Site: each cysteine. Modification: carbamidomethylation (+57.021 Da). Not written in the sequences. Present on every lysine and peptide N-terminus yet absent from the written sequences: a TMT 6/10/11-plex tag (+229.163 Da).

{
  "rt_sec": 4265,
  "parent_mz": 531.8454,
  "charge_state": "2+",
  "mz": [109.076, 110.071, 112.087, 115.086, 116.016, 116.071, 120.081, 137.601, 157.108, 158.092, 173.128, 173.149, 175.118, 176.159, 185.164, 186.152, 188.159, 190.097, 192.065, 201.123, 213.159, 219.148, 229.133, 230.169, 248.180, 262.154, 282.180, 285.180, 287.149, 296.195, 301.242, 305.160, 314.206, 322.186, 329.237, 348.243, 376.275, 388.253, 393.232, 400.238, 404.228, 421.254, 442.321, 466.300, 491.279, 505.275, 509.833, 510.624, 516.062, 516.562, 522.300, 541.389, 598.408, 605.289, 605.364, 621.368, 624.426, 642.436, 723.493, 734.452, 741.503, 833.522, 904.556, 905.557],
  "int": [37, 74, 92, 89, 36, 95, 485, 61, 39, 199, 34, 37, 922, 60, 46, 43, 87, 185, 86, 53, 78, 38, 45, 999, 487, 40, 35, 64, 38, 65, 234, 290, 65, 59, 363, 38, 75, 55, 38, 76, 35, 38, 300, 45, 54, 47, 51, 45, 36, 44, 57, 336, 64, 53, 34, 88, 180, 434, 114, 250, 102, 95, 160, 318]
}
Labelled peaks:
112.087  R-NH3 immonium
120.081  F immonium
157.108  y1-H2O
158.092  y1-NH3
173.128  internal VT-CO
175.118  y1
185.164  internal LV-CO
201.123  internal VT
213.159  internal LV
230.169  tag ion
296.195  internal LVT-H2O
301.242  a1
305.160  y2-NH3
314.206  internal LVT
322.186  y2
329.237  b1
404.228  y3-NH3
421.254  y3
442.321  b2
505.275  y4-NH3
522.300  y4
541.389  b3
621.368  y5
624.426  b4-H2O
642.436  b4
723.493  b5-H2O
734.452  y6
741.503  b5
Top candidate: VLVTVFR
Est. probability: 0.99
Chemical formula: C48[13C]4H88N11[15N]O11; Calculated mass: 1061.6800 Da; Mass error: -3.5 ppm; Matched intensity: 67%; Protein match: Elongator complex protein 1 (Elp1, Q7TT37); Species: Mus musculus; Residues whose order the peaks leave open: none

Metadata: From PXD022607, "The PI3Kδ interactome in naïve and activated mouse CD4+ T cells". Origin (species): Mus musculus. Affinity purification of biotin-tagged PI3K p110δ from primary mouse CD4+ T cells, compared with control purifications from BirA-only mice, identifies the p110δ interactome. Purifications from unstimulated and TCR-stimulated cells were compared, and the interactome of naïve CD4+ T cells was compared with that of IL-2-expanded T cell blasts. Three independent experiments were TMT10plex-labelled and pooled. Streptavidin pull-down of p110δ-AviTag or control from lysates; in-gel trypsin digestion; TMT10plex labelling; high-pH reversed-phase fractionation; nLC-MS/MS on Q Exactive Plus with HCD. Recorded for this sample: material: CD4+ T cell blasts; extract: streptavidin affinity purification; mixed: p110δ-AviTag vs control pull-down, unstimulated vs TCR-stimulated. Proteolysis was carried out with trypsin. Which instrument and fragmentation? Q Exactive Plus and HCD.